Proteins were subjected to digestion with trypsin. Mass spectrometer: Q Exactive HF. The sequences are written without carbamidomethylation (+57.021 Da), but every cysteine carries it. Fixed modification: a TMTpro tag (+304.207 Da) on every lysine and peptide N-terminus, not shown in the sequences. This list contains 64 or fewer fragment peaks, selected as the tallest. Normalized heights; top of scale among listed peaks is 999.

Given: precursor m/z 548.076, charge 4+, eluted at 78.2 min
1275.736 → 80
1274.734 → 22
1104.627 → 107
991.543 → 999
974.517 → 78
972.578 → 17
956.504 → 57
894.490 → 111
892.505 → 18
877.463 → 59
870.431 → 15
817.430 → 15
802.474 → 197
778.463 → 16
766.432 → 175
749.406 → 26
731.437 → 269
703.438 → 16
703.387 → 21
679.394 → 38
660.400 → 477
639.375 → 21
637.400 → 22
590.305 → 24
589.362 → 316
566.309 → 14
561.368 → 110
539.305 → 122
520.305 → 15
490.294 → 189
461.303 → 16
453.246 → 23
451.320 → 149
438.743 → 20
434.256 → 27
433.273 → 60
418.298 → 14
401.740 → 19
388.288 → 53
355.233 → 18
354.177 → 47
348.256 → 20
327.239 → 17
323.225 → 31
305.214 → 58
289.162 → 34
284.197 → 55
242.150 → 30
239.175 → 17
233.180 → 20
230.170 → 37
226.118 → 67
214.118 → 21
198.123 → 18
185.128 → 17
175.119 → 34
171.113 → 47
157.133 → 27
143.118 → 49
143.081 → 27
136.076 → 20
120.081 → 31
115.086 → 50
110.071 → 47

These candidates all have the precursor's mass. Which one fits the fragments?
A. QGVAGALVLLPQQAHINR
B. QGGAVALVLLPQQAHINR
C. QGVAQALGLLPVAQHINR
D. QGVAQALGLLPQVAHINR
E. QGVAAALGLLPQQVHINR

Best fit: E
Ion matches (b and y): 7 for A, 5 for B, 8 for C, 8 for D and 15 for E.

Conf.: high
Interpreted peaks: y1 at 175.119 | y2 at 289.162 | y4 at 539.305 | y6 at 766.432 | y7 at 894.490 | y8 at 991.543 | y9 at 1104.627 | y11 at 1274.734 | b1 at 433.273 | b2 at 490.294 | b3 at 589.362 | b4 at 660.400 | b5 at 731.437 | b6 at 802.474 | b8 at 972.578 | y6-NH3 at 749.406 | y7-NH3 at 877.463 | y8-NH3 at 974.517 | a3 at 561.368 | a5 at 703.438 | internal AA-CO at 115.086 | internal AA at 143.081 | internal VA-CO at 143.118 | internal AL-CO at 157.133 | internal VA at 171.113 | internal AL at 185.128 | internal PQ-CO at 198.123 | internal AAA at 214.118 | internal PQ at 226.118 | internal VAA at 242.150 | internal LGL at 284.197 | internal PQQ at 354.177 | internal ALGL at 355.233 | internal PQQV at 453.246 | internal PQQVH at 590.305 | internal PQQVHI at 703.387 | imm H at 110.071 | cleaved tag at 305.214